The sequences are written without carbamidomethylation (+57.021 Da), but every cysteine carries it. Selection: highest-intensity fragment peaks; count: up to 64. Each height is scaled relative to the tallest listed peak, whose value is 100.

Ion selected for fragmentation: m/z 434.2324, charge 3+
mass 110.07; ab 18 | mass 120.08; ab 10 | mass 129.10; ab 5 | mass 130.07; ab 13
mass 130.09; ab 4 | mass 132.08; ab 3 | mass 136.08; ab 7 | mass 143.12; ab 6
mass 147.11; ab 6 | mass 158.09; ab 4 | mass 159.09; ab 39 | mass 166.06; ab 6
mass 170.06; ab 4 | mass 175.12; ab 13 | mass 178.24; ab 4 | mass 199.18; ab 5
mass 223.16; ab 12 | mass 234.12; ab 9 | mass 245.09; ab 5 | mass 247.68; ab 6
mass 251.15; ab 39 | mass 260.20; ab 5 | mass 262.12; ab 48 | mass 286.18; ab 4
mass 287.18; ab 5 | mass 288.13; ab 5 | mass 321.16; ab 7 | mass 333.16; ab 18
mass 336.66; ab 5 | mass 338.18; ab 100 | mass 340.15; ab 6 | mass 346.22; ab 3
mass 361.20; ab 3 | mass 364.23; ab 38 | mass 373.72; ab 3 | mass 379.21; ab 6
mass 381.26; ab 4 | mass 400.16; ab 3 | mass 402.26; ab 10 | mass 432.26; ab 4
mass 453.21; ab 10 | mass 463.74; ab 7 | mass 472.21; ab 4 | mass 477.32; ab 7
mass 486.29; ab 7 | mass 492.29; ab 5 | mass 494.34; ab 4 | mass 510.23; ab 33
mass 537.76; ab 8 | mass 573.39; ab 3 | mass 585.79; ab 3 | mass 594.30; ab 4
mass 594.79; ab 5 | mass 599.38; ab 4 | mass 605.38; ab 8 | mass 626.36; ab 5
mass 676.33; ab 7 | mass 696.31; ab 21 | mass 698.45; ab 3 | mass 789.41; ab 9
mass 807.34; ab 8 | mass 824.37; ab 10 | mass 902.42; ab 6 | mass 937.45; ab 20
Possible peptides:
1. ILHLQWGDYR (99%)
PTMs: none | Mass error: +2.3 ppm | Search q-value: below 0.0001 | Neutral mass: 1299.675 Da | Residues the ladder does not order: none
Peak labels:
ion	m/z
y1	175.12
y2	338.18
y3	453.21
y4	510.23
y5	696.31
y6	824.37
y7	937.45
y8++	537.76
y9++	594.30
b3	364.23
b4	477.32
b5	605.38
y1-NH3	158.09
y2-NH3	321.16
y5-NH3++	340.15
y6-NH3	807.34
y9-NH3++	585.79
b3-H2O	346.22
a2	199.18
LH-CO internal	223.16
LH internal	251.15
HLQ internal	379.21
LHLQ internal	492.29
H immonium	110.07
Y immonium	136.08
W immonium	159.09

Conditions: Source species: Moorella thermoacetica ATCC 39073. Sample details: strain: ATCC 39073. The peptides result from digestion with trypsin. Acquisition details: instrument Orbitrap Fusion Lumos, fragmentation HCD.